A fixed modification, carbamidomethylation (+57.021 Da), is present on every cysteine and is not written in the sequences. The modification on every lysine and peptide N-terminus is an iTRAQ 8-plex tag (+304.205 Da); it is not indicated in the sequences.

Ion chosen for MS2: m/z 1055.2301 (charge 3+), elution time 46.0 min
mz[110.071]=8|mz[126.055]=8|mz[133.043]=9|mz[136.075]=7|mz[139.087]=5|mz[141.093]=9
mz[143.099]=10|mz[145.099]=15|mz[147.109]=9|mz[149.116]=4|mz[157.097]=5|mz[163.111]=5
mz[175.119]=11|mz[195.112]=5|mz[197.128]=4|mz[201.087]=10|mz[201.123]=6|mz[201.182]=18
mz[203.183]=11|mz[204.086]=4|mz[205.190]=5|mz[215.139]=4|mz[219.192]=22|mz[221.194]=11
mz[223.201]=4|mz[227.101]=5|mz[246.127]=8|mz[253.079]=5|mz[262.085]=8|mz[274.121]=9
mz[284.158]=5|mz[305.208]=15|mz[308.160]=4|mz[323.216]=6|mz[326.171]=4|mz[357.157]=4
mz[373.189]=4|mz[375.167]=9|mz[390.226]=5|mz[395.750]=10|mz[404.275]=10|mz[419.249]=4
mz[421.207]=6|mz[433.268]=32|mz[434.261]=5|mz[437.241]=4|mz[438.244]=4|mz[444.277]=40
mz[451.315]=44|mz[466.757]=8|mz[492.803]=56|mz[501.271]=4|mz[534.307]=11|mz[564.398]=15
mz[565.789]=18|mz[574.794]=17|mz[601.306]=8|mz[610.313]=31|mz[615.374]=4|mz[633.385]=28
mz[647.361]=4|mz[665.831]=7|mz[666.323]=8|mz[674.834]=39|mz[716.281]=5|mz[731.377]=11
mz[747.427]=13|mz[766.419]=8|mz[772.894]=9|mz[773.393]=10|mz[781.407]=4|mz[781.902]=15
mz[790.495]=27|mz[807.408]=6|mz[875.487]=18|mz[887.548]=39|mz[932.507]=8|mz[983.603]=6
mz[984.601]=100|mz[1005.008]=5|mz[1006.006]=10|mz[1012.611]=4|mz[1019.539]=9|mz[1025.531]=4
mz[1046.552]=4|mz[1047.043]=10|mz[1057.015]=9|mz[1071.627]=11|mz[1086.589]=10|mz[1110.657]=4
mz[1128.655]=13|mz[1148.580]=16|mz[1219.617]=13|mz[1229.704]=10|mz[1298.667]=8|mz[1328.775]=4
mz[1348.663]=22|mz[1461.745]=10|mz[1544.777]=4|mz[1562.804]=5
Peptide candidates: {"QTVNQGSEAELTCIVTGSPPPEIK": "firm, 99%"}
Error: -0.2 ppm | Bonds covered: 20 of 23 | Order not shown by the fragments: T2-V3, C13-I14, P21-E22
Annotated peaks: 133.04 is imm. C(cam); 195.11 is PP internal; 197.13 is LT-H2O internal; 201.09 is EA internal; 201.12 is TV internal; 215.14 is LT internal; 227.10 is PE internal; 246.13 is CI-CO internal; 262.09 is TC internal; 274.12 is CI internal; 357.16 is LTC-H2O internal; 373.19 is CIV internal; 375.17 is LTC internal; 395.75 is y4^2; 421.21 is PPPE internal; 433.27 is b1; 437.24 is PPEI internal; 444.28 is y5^2; 451.32 is y1; 492.80 is y6^2; 564.40 is y2; 615.37 is b3-H2O; 633.39 is b3; 747.43 is b4; 790.50 is y4; 875.49 is b5; 887.55 is y5; 932.51 is b6; 984.60 is y6; 1019.54 is b7; 1071.63 is y7; 1128.66 is y8; 1148.58 is b8; 1219.62 is b9; 1229.70 is y9; 1328.78 is y10; 1348.66 is b10; 1461.75 is b11; 1544.78 is b12-H2O; 1562.80 is b12

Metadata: The sample is from Penaeus vannamei. Conditions of this sample: material: hepatopancreas; treatment: white spot syndrome virus infection; time: 12 h post infection. The protein sample was treated with trypsin for digestion. The data come from Q Exactive HF.